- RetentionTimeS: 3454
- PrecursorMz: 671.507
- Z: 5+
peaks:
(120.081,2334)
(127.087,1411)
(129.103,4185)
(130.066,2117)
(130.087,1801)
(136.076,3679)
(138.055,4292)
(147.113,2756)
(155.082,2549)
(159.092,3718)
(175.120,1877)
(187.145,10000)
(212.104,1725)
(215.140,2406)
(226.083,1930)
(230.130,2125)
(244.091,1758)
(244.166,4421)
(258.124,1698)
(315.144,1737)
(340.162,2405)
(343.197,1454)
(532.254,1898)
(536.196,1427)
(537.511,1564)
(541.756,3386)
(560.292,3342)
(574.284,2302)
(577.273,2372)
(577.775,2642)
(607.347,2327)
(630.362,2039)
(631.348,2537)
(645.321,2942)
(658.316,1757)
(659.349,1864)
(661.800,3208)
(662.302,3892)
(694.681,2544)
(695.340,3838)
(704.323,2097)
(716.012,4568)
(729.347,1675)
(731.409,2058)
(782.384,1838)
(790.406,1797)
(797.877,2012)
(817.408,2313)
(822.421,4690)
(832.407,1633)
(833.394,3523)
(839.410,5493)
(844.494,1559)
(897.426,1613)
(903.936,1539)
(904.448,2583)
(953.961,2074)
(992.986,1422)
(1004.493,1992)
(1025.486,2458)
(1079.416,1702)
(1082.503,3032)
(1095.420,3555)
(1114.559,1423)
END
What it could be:
#1 SGNSDVYENEIPGGQYTNLHFQAHSM[+15.9949]GLGSK	60%
Measured neutral mass: 3352.499 Da
Fragment ions: 120.081 F immonium, 129.103 y1-H2O+, 130.087 y1-NH3+, 136.076 Y immonium, 147.113 y1+, 658.316 y12++, 695.340 y7+, 716.012 y20+++, 832.407 y8+, 903.936 y16++, 1095.420 b10+

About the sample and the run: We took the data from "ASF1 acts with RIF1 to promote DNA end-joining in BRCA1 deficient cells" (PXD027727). Taxon: Homo sapiens. Recorded for this sample: strain: HEK293T; material: cells; genotype: SFB tag knock-in at endogenous RIF1 N-terminus; treatment: bait: SFB-RIF1; extract: soluble fraction, tandem affinity purification. Enzyme used for proteolysis: trypsin. Instrument = Q Exactive HF; fragmentation = HCD.